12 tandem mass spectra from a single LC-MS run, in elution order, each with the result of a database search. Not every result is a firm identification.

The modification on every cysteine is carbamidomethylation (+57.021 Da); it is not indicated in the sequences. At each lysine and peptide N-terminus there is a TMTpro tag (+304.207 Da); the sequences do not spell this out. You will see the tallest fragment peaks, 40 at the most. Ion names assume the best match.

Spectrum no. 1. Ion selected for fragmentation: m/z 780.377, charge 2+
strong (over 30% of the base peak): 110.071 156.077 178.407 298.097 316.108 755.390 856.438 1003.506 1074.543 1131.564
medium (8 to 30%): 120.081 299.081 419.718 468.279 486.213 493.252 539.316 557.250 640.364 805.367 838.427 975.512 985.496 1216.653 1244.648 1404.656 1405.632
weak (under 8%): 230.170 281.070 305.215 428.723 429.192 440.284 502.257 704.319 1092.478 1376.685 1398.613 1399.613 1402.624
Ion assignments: 110.071 [imm. H]; 120.081 [imm. F]; 156.077 [y1]; 298.097 [y2-H2O]; 305.215 [tag ion]; 316.108 [y2]; 429.192 [y3]; 440.284 [a1]; 468.279 [b1]; 486.213 [y4]; 539.316 [b2]; 557.250 [y5]; 640.364 [b3]; 704.319 [y6]; 755.390 [b4]; 805.367 [y7]; 838.427 [b5-H2O]; 856.438 [b5]; 975.512 [a6]; 985.496 [b6-H2O]; 1003.506 [b6]; 1074.543 [b7]; 1092.478 [y10]; 1131.564 [b8]; 1216.653 [a9]; 1244.648 [b9]
Sequence: YATDTFAGLCH
Match confidence: high
Explained intensity: 83%

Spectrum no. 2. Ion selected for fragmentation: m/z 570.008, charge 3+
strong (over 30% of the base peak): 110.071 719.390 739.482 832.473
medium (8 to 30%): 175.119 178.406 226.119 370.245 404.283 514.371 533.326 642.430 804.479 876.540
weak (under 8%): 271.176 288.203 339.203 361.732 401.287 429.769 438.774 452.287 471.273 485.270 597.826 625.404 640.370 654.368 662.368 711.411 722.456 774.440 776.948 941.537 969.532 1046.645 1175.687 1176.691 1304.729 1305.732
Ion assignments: 110.071 [imm. H]; 175.119 [y1]; 226.119 [PQ internal]; 271.176 [y2-NH3]; 288.203 [y2]; 339.203 [PQI internal]; 361.732 [y6-NH3²⁺]; 370.245 [y6²⁺]; 401.287 [y3]; 404.283 [b1]; 438.774 [y7²⁺]; 452.287 [PQII internal]; 485.270 [b6²⁺]; 514.371 [y4]; 533.326 [b2]; 597.826 [b8²⁺]; 625.404 [y5-NH3]; 642.430 [y5]; 654.368 [b9²⁺]; 662.368 [b3]; 719.390 [b4]; 722.456 [y6-NH3]; 739.482 [y6]; 804.479 [a5]; 832.473 [b5]; 876.540 [y7]; 941.537 [a6]; 969.532 [b6]; 1046.645 [y9]; 1175.687 [y10]; 1176.691 [y10 13C]; 1304.729 [y11]; 1305.732 [y11 13C]
Sequence: VEEGLHPQIIIR
Match confidence: high
Explained intensity: 93%

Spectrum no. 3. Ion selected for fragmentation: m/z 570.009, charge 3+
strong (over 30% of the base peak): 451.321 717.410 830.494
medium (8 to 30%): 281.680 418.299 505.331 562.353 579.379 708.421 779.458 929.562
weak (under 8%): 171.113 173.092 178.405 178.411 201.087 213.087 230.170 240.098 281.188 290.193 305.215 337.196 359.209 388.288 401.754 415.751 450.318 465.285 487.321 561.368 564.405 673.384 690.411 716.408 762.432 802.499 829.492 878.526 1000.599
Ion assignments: 171.113 [VA internal]; 173.092 [AE-CO internal]; 201.087 [AE internal]; 213.087 [PD internal]; 281.680 [y2-NH3²⁺]; 290.193 [y2²⁺]; 305.215 [tag ion]; 418.299 [b1]; 451.321 [y1]; 487.321 [b2-H2O]; 505.331 [b2]; 561.368 [y2-H2O]; 562.353 [y2-NH3]; 579.379 [y2]; 690.411 [y3-H2O]; 708.421 [y3]; 717.410 [b4]; 762.432 [y4-NH3]; 779.458 [y4]; 802.499 [a5]; 830.494 [b5]; 878.526 [y5]; 929.562 [b6]; 1000.599 [b7]
Sequence: LSPDIVAEQK
Match confidence: high
Explained intensity: 86%

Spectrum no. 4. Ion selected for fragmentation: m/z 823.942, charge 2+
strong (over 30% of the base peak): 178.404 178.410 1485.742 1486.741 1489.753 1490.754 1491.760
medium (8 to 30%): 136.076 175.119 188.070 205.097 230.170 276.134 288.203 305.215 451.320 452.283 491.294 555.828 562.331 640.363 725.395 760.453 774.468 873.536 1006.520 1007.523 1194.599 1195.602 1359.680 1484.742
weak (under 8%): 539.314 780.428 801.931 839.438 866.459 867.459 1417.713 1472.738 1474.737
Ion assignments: 136.076 [imm. Y]; 175.119 [y1]; 288.203 [y2]; 305.215 [tag ion]; 452.283 [b1]; 539.314 [b2]; 640.363 [b3]; 780.428 [y6]; 866.459 [b5]; 867.459 [b5 13C]; 1006.520 [y8]; 1007.523 [y8 13C]; 1194.599 [y10]; 1195.602 [y10 13C]
Sequence: FSTPEYTVELR with an M+1 precursor
Match confidence: high
Explained intensity: 23%

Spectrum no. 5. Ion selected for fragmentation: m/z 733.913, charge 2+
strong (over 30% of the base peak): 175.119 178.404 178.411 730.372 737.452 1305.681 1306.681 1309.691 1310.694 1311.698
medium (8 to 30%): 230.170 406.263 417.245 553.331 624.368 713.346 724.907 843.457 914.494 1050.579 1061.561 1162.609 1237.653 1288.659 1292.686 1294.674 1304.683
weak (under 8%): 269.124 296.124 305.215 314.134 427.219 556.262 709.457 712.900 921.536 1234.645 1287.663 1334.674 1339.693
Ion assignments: 175.119 [y1]; 296.124 [PSE-H2O internal]; 305.215 [tag ion]; 314.134 [PSE internal]; 406.263 [b1]; 417.245 [y3]; 427.219 [LPSE internal]; 553.331 [b2]; 556.262 [PSELE internal]; 624.368 [b3]; 709.457 [a4]; 713.346 [y6-NH3]; 724.907 [parent-H2O²⁺]; 730.372 [y6]; 737.452 [b4]; 843.457 [y7]; 914.494 [y8]; 921.536 [b6]; 1050.579 [b7]; 1061.561 [y9]
Sequence: TFALPSELER
Match confidence: high
Explained intensity: 31%

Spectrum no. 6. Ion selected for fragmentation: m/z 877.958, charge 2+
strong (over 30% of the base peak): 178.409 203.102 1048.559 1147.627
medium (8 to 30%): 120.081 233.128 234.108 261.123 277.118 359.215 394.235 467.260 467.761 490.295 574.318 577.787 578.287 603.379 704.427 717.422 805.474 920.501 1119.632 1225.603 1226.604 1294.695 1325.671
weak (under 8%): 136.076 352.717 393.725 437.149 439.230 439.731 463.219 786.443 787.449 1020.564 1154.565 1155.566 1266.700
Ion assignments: 120.081 [imm. F]; 234.108 [y2]; 717.422 [b4]
Sequence: INNACFEAVVVTN
Match confidence: low

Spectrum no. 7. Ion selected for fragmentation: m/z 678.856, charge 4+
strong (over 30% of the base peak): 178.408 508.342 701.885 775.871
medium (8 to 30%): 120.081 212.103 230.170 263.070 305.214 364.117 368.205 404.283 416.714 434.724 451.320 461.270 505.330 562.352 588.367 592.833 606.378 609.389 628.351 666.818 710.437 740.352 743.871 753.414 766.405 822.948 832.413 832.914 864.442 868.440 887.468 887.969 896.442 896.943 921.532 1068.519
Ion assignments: -
Sequence: unknown

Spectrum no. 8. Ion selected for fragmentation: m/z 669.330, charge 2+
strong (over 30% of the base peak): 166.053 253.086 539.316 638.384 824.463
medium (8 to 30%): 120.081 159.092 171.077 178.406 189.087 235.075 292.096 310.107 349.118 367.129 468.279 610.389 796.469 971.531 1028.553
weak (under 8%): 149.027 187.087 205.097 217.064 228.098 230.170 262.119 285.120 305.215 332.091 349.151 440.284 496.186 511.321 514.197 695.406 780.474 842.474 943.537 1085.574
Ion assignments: 120.081 [imm. F]; 159.092 [imm. W]; 166.053 [y1]; 189.087 [y2-CH4SO]; 205.097 [FG internal]; 235.075 [y2-H2O]; 253.086 [y2]; 262.119 [FGG internal]; 292.096 [y3-H2O]; 305.215 [tag ion]; 310.107 [y3]; 349.118 [y4-H2O]; 349.151 [FGGS internal]; 367.129 [y4]; 440.284 [a1]; 468.279 [b1]; 496.186 [y5-H2O]; 511.321 [a2]; 514.197 [y5]; 539.316 [b2]; 610.389 [a3]; 638.384 [b3]; 796.469 [a4]; 824.463 [b4]; 943.537 [a5]; 971.531 [b5]; 1028.553 [b6]; 1085.574 [b7]
Sequence: YAVWFGGSM[Oxidation]
Match confidence: high
Explained intensity: 91%

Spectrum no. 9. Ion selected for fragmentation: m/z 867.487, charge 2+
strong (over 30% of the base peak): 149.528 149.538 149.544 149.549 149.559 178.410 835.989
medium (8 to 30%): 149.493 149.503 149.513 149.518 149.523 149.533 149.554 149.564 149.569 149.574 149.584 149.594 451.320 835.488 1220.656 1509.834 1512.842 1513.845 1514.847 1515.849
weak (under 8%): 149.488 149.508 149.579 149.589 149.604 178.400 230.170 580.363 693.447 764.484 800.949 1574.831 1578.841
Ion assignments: 451.320 [y1]; 580.363 [y2]; 693.447 [y3]; 764.484 [y4]; 835.488 [parent-CH4SO²⁺]
Sequence: M[Oxidation]LFEEALEK
Match confidence: medium

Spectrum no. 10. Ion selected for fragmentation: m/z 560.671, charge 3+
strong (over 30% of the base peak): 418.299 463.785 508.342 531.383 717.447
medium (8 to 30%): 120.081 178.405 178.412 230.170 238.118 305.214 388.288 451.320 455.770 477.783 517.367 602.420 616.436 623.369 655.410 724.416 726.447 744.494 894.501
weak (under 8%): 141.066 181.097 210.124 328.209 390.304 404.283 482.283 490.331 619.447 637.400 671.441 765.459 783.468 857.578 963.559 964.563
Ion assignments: 120.081 [imm. F]; 141.066 [T[Dehydrated]G internal]; 181.097 [PT[Dehydrated] internal]; 238.118 [PT[Dehydrated]G internal]; 305.214 [tag ion]; 328.209 [y3²⁺]; 390.304 [a1]; 418.299 [b1]; 451.320 [y1]; 482.283 [y7²⁺]; 490.331 [y2-H2O]; 508.342 [y2]; 531.383 [b2]; 602.420 [b3]; 637.400 [y3-H2O]; 655.410 [y3]; 717.447 [b4]; 726.447 [y4]; 783.468 [y5]; 963.559 [y7]; 964.563 [y7 13C]
Sequence: LLADPT[Dehydrated]GAFGK
Match confidence: fairly high
Explained intensity: 66%

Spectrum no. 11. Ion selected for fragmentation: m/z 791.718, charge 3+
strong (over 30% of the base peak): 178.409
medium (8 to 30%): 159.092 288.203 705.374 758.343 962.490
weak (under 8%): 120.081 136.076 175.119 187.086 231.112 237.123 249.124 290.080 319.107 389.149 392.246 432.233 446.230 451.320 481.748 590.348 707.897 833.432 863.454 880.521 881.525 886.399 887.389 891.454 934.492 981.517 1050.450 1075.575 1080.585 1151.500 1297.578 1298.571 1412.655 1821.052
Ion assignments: 120.081 [imm. F]; 136.076 [imm. Y]; 159.092 [imm. W]; 175.119 [y1]; 231.112 [FT-H2O internal]; 249.124 [FT internal]; 288.203 [y2]; 392.246 [b1]; 590.348 [b3]; 705.374 [b4]; 758.343 [y7]; 863.454 [a5]; 887.389 [y8]; 891.454 [b5]; 934.492 [a6]; 962.490 [b6]; 1050.450 [y9]; 1075.575 [b7]; 1151.500 [y10]; 1298.571 [y11]
Sequence: SPTDWALFTYEGN[Ammonia-loss]SNDIR
Match confidence: very low
Alternative assignments: SPTDWALFTYEGNSN[Ammonia-loss]DIR (very low)
The peaks do not settle the modification site.

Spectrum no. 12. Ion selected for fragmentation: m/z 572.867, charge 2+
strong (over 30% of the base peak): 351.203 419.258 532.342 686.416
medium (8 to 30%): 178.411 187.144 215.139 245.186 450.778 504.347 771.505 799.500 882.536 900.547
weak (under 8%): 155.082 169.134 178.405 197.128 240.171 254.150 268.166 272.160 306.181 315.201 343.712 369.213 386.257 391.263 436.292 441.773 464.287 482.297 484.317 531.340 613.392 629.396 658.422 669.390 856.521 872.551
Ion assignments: 155.082 [PG internal]; 187.144 [IT-CO internal]; 197.128 [IT-H2O internal]; 215.139 [IT internal]; 245.186 [y2]; 254.150 [GIT-H2O internal]; 268.166 [IPG internal]; 272.160 [GIT internal]; 369.213 [PGIT internal]; 391.263 [a1]; 419.258 [b1]; 482.297 [PGITL internal]; 504.347 [a2]; 532.342 [b2]; 613.392 [y6]; 629.396 [b3]; 658.422 [a4]; 669.390 [b4-NH3]; 686.416 [b4]; 771.505 [a5]; 799.500 [b5]; 872.551 [a6]; 882.536 [b6-H2O]; 900.547 [b6]
Sequence: NIPGITLL
Match confidence: high
Explained intensity: 81%

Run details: The sample is from Homo sapiens. Conditions of this sample: strain: HCT116; material: cell lysate; extract: soluble fraction after 48-58 °C heat gradient; multiplexed treatments: water control, O-acetyl-ADP-ribose, ADP-ribose, nicotinamide, NAD, AMP (1 mM each). Proteins were digested with trypsin. Acquired on Orbitrap Fusion Lumos with HCD.